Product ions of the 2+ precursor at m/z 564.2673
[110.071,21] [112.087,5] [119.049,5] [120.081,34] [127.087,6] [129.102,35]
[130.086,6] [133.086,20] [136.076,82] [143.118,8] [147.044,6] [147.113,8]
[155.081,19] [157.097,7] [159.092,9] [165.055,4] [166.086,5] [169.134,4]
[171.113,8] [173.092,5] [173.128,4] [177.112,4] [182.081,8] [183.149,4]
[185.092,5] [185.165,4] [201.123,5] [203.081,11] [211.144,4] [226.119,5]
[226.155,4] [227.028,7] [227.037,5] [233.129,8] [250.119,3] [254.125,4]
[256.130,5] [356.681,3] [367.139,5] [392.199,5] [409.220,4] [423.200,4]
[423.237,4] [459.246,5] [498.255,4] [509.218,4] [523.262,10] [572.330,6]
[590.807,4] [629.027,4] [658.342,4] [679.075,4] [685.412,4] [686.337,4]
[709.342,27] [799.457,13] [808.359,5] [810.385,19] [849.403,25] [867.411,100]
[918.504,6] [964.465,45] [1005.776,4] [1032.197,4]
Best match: YPGTWNRAY
Probability: 0.99
Modifications: none
Elemental formula: C53H70N14O14
Monoisotopic mass: 1126.5196 Da
Precursor mass error: +0.4 ppm
Explained intensity: 52%
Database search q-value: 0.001
Protein match: Store-operated calcium entry-associated regulatory factor (SARAF, Q96BY9)
Residues: 299-307
Taxon: Homo sapiens
Order not fixed by the main ion series: R7-A8
Assigned peaks: 112.087 [imm(R-NH3)] | 127.087 [int(PG-CO)] | 136.076 [imm(Y)] | 155.081 [int(PG)] | 159.092 [imm(W)] | 182.081 [y1+] | 233.129 [a2+] | 256.130 [int(PGT)] | 409.220 [y3+] | 523.262 [y4+] | 709.342 [y5+] | 810.385 [y6+] | 849.403 [y7-H2O+] | 867.411 [y7+] | 964.465 [y8+]

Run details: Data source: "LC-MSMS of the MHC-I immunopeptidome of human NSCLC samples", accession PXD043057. The sample originates from Homo sapiens. Experimental condition: material: lung tumor tissue; clinical group: non-small cell lung carcinoma; extract: MHC class I immunoprecipitation (W6/32), eluted peptides. Proteolytic digestion was not part of the sample preparation. Analysis was carried out on orbitrap.